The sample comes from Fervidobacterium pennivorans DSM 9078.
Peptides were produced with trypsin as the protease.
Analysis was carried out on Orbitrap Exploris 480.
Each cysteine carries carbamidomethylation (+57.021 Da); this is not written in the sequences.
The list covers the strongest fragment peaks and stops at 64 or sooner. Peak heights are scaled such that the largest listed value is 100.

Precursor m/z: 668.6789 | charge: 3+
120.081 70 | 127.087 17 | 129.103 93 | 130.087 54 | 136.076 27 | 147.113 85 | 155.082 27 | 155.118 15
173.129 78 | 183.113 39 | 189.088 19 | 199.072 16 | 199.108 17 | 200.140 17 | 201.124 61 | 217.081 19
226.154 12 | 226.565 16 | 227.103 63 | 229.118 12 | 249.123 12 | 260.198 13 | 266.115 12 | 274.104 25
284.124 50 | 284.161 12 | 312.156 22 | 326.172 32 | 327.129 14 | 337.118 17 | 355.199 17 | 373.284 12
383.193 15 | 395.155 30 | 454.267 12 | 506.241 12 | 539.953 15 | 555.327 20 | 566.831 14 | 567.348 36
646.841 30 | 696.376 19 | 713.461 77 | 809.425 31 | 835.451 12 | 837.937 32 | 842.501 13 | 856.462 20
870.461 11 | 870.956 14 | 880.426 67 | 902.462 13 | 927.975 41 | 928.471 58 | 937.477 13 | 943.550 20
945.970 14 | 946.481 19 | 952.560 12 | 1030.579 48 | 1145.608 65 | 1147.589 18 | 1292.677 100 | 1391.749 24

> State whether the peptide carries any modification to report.
None to report.

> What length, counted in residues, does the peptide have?
Its length is 18 residues.

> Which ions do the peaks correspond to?
  120.081 F immonium
  127.087 internal GP-CO
  129.103 y1-H2O
  130.087 y1-NH3
  147.113 y1
  155.082 internal GP
  173.129 a2
  183.113 b2-H2O
  189.088 internal ST
  199.072 internal SE-H2O
  199.108 internal PE-CO
  201.124 b2
  217.081 internal SE
  226.154 internal PK
  227.103 internal PE
  229.118 internal EV
  260.198 y2
  266.115 internal EGP-H2O
  274.104 internal SEG
  284.124 internal EGP
  312.156 b3-H2O
  326.172 internal PEV
  355.199 internal EPK
  373.284 y3
  383.193 internal GPEV
  454.267 internal PKDL
  567.348 internal PKDLI
  646.841 y11 2+
  696.376 y12 2+
  713.461 y6
  809.425 y14 2+
  837.937 y15 2+
  842.501 y7
  902.462 y16 2+
  943.550 y8
  945.970 y17 2+
  1030.579 y9
  1145.608 y10
  1292.677 y11
  1391.749 y12

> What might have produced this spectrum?
- LSEGPEVFDSTEPKDLIK 0.99